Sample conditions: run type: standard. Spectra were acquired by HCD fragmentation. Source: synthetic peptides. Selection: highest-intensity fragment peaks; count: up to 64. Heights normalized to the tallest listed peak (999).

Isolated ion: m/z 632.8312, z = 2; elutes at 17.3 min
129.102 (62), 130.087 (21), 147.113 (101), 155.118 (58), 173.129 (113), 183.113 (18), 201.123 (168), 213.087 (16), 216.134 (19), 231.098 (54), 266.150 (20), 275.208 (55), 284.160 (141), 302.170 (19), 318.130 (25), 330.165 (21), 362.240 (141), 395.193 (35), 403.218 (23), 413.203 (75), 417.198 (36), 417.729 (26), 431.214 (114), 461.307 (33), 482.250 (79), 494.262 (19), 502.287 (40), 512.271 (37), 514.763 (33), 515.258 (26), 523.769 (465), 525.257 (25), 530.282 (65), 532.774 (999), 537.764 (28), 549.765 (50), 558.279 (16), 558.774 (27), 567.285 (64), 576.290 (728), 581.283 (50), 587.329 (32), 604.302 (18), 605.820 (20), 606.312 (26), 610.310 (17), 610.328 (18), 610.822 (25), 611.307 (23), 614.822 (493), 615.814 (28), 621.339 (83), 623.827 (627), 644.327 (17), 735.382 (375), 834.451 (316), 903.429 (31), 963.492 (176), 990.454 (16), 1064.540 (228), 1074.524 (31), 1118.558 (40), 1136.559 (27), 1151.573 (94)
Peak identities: 532.774 (y9^2+); 576.290 (y10^2+); 623.827 (precursor-H2O^2+); 523.769 (y9-H2O^2+); 735.382 (y6); 834.451 (y7); 1064.540 (y9); 963.492 (y8); 201.123 (b2); 284.160 (b3-H2O); 362.240 (y3); 431.214 (b4); 173.129 (a2); 147.113 (y1); 1151.573 (y10); 621.339 (y5); 482.250 (y8^2+); 413.203 (b4-H2O); 530.282 (b5); 567.285 (y10-H2O^2+); 129.102 (y1-H2O); 275.208 (y2); 231.098 (internal TE); 502.287 (a5); 1118.558 (b10); 512.271 (b5-H2O); 417.198 (internal STEV); 461.307 (y4); 903.429 (b8); 417.729 (y7^2+); 318.130 (internal STE); 403.218 (a4); 330.165 (internal TEV); 130.087 (y1-NH3); 216.134 (internal SK); 302.170 (b3); 183.113 (b2-H2O); 644.327 (b6); 990.454 (b9); 213.087 (internal TE-H2O)
Assignment: LSTEVNC(cam)VSKK
Probability correct: 0.99
PTMs: carbamidomethylation on C7
Elemental formula: C52H93N15O19S
Theoretical neutral mass: 1263.6493 Da
Mass error: -1.1 ppm
Matched intensity: 83%